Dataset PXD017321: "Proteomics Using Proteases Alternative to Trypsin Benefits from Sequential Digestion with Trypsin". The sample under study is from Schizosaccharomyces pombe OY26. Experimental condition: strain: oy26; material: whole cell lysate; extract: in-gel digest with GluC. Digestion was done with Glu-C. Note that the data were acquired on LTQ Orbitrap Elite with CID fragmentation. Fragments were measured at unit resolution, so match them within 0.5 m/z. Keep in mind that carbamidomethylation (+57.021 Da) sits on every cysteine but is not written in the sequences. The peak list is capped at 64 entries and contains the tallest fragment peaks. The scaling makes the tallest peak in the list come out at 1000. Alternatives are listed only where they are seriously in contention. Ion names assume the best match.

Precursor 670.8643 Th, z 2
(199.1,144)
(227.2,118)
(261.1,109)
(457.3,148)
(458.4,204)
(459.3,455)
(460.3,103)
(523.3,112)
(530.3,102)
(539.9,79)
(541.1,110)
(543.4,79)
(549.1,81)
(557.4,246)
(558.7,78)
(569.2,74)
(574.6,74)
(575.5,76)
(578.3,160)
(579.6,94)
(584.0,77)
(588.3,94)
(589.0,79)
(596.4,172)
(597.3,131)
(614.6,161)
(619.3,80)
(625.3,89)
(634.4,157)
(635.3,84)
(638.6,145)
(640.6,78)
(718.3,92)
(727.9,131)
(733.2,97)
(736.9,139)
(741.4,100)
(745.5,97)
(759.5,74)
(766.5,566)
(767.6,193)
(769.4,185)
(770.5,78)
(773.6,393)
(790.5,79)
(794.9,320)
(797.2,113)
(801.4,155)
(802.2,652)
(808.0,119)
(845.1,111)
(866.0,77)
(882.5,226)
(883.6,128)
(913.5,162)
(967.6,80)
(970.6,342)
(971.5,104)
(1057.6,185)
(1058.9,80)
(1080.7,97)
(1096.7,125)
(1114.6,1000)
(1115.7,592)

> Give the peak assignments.
mz,ion
261.1,y2
459.3,y4
596.4,y5
766.5,y7
913.5,y8
457.3,y8^2+
970.6,y9
1057.6,y10
1114.6,y11
614.6,y12^2+
227.2,b2
575.5,b6
745.5,b8
882.5,b9
1080.7,b11
578.3,y5-18
557.4,b6-18
460.3,y4 13C
767.6,y7 13C
883.6,b9 13C
971.5,y9 13C
1115.7,y11 13C

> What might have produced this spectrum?
LLGSGFVAHPTLE [99%]